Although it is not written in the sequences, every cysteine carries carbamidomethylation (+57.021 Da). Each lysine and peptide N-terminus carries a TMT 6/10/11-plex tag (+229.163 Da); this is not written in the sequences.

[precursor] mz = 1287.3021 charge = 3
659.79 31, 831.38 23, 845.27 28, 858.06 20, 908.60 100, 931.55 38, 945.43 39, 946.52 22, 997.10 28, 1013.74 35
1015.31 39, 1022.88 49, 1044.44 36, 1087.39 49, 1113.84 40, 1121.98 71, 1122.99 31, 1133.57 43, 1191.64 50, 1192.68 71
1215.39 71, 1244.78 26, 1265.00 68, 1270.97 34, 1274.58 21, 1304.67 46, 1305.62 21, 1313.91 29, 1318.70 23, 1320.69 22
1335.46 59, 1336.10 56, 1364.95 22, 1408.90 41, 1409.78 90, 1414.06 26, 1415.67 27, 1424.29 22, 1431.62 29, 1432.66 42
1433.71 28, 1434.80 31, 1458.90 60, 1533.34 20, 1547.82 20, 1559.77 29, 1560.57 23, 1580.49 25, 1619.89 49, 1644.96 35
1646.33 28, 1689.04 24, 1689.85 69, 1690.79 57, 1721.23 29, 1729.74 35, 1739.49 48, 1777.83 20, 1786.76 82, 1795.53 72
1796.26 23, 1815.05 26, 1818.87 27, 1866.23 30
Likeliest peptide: YLCGAHSDGQLQEGSPIQAWQLFVNEESTIPR (confidence 90%)
Calculated monoisotopic mass: 3858.8838 Da; Share of listed intensity explained: 40%; Cleavages seen: 15 of 31; Protein: Polymeric immunoglobulin receptor (PIGR, P01833); Position in protein: 323-354; Measured neutral mass: 3858.884 Da; Order taken from the database: Y1-A5, S7-D8, E13-Q18, E26-R32
Peak assignments:
- y21 2+, 1215.39
- b19 2+, 1121.98
- y14, 1689.85
- y14 13C, 1690.79
- y23 2+, 1336.10
- y10, 1191.64
- y27 3+, 1022.88
- y11, 1304.67
- b8, 1133.57
- y12, 1432.66
- b23 2+, 1408.90
- y8, 945.43
- b6, 931.55
- y9, 1044.44
- b10 2+, 659.79
- b11, 1431.62
- b12, 1559.77
- y12 13C, 1433.71
- b13 2+ or y14 2+, 845.27
- y12-NH3, 1415.67
- y7, 831.38
- b10, 1318.70
- b12 13C, 1560.57
- y8 13C, 946.52
- y11 13C, 1305.62

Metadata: This sample is of Homo sapiens origin. Recorded for this sample: material: cell line lysate. The digest was prepared with trypsin. Instrument used: Orbitrap Fusion. Fragmentation used: CID. Fragments were measured at unit resolution, so match them within 0.5 m/z.